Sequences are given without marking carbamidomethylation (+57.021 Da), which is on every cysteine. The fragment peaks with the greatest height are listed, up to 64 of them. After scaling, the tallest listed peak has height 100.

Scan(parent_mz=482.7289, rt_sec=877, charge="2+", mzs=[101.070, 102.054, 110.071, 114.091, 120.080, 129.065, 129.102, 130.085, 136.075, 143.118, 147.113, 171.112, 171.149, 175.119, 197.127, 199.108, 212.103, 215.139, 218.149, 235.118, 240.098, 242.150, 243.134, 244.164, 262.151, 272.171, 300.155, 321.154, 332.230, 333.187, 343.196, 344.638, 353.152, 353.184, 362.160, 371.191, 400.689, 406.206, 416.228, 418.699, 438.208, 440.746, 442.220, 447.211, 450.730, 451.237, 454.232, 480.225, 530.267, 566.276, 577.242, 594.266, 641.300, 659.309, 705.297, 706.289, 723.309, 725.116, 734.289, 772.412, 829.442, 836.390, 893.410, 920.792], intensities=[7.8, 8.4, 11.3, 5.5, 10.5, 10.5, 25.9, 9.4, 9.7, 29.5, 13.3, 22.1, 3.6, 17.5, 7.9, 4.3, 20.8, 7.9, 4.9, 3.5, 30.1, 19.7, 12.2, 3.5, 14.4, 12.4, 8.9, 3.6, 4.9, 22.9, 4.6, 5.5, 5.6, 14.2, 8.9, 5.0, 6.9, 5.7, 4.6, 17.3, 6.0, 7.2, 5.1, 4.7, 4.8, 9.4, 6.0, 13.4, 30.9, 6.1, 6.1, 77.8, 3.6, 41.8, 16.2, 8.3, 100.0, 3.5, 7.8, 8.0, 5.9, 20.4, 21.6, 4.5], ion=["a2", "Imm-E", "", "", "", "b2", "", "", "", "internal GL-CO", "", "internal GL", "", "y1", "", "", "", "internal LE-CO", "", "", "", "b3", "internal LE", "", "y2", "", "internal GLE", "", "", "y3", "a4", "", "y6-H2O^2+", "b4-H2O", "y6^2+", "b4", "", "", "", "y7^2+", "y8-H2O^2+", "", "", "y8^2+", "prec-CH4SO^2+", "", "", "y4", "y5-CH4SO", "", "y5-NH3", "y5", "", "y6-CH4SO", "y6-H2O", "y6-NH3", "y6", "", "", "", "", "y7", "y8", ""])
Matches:
1. AGLENM[Oxidation]ASR (high)
Error: -1.2 ppm; Protein's organism: Homo sapiens; Observed mass: 963.443 Da; Residues the ladder does not order: none

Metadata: The sample was sourced from Homo sapiens. Digestion: trypsin. These are HCD spectra.